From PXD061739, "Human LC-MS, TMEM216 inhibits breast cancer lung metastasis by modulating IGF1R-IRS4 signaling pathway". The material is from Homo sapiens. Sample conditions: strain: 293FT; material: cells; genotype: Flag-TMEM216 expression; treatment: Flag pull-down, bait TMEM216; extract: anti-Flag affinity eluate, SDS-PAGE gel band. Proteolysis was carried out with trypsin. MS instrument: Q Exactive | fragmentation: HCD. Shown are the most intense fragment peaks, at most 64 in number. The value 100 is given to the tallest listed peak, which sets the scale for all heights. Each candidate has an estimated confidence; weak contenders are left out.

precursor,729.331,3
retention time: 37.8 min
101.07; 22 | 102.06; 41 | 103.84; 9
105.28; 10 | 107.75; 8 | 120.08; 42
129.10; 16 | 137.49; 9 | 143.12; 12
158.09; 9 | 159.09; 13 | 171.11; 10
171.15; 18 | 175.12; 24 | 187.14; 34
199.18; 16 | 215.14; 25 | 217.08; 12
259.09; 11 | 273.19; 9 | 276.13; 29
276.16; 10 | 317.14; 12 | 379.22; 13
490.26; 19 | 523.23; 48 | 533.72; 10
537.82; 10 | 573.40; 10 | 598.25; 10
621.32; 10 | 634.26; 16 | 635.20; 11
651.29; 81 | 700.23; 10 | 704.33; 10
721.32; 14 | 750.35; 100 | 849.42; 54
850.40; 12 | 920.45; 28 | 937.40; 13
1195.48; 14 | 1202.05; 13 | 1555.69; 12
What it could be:
  TLFQAC(cam)TDEEAAVVQSC(cam)TR (99%)
Molecular formula: C89H144N26O34S2
Bond coverage: 11 of 18
Protein: Dynein axonemal assembly factor 5 (DNAAF5, Q86Y56)
Position in protein: 404-422
Neutral mass: 2184.971 Da
Order not shown by the fragments: T1-L2, F3-Q4, A5-D8, S16-C17
Identified fragments:
ion	m/z
y1	175.12
y2	276.16
y4	523.23
y5	651.29
y6	750.35
y7	849.42
y8	920.45
b2	215.14
b4	490.26
b8	937.40
b10	1195.48
y1-NH3	158.09
y5-NH3	634.26
y5-H2O^2	317.14
a2	187.14
int AV-CO	143.12
int AV	171.11
int EE	259.09
int FQ	276.13
imm(Q)	101.07
imm(E)	102.06
imm(F)	120.08